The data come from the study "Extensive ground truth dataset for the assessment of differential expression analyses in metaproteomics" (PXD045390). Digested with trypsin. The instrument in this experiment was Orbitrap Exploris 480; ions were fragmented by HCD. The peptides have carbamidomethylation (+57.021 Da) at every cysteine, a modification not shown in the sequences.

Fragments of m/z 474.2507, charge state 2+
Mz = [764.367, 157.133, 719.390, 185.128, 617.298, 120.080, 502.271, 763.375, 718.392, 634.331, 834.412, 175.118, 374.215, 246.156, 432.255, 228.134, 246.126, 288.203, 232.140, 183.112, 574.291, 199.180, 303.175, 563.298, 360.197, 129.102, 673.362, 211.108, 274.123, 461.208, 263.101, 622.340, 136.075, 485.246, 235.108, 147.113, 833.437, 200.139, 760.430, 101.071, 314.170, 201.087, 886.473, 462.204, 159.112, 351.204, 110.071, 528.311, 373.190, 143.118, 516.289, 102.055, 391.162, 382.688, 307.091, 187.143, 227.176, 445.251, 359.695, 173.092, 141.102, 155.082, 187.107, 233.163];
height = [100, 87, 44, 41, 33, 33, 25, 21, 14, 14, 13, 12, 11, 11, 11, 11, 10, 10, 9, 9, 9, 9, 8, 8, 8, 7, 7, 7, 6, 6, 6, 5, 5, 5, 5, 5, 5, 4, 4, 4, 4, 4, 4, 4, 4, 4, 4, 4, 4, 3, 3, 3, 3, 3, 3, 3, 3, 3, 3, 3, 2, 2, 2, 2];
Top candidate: LAEAMGSLR, firm, 99%
Chemical formula: C39H70N12O13S; Precursor mass error: -4.0 ppm; Explained intensity: 32%; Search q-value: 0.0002
Explained peaks: 102.055 -> E immonium, 157.133 -> a2, 175.118 -> y1, 185.128 -> b2, 288.203 -> y2, 314.170 -> b3, 373.190 -> y7-H2O 2+, 432.255 -> y4, 563.298 -> y5, 634.331 -> y6, 763.375 -> y7, 834.412 -> y8